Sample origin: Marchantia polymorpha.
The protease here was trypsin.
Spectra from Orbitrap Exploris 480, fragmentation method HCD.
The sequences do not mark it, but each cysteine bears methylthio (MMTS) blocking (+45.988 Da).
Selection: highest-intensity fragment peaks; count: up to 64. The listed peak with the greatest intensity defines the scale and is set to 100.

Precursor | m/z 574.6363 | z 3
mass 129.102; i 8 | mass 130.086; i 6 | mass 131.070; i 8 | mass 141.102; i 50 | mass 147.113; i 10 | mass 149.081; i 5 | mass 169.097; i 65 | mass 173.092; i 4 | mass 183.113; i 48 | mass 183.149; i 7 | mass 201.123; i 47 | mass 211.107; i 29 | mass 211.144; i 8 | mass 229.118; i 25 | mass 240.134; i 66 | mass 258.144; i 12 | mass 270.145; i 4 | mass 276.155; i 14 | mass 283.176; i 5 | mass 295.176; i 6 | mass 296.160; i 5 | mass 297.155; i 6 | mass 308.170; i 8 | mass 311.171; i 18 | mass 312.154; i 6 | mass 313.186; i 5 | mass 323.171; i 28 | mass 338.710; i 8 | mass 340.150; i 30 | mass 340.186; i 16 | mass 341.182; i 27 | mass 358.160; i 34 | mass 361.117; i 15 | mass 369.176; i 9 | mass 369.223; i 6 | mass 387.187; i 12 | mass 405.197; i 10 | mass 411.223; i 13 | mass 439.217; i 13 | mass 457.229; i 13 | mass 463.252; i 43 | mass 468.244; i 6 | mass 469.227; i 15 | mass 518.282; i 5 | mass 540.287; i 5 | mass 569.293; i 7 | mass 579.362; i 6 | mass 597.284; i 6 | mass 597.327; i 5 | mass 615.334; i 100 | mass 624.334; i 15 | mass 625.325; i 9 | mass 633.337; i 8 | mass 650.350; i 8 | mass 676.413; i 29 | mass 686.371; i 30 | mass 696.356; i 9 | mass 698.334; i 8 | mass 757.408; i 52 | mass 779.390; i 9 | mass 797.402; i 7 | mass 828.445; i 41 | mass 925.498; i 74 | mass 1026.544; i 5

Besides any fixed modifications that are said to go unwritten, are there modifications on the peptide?
Modifications to report: none.

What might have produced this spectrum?
EVEVPAATPAAAPLEEK
Conf.: almost certain, 99%

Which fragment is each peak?
129.102: y1-H2O
130.086: y1-NH3
141.102: int. PA-CO
147.113: y1
169.097: int. PA
173.092: int. AT
183.149: int. PL-CO
201.123: a2
211.107: b2-H2O
211.144: int. PL
229.118: b2
240.134: int. PAA
258.144: y2-H2O
270.145: int. ATP
276.155: y2
308.170: y5^2
311.171: int. PAAA
340.150: b3-H2O
340.186: int. PLE
341.182: int. PAAT
358.160: b3
387.187: y3-H2O
405.197: y3
411.223: int. APLE
439.217: b4-H2O
457.229: b4
463.252: y9^2
469.227: int. PLEE
518.282: y4
540.287: y11-H2O^2
597.327: y5-H2O
615.334: y5
624.334: y13-H2O^2
633.337: y13^2
686.371: y6
696.356: b7
757.408: y7
779.390: b8-H2O
797.402: b8
828.445: y8
925.498: y9
1026.544: y10
Probably co-isolated: MNDLPPLPPR (2+), giving b3 361.117, y3 369.223, y5 579.362, y6 676.413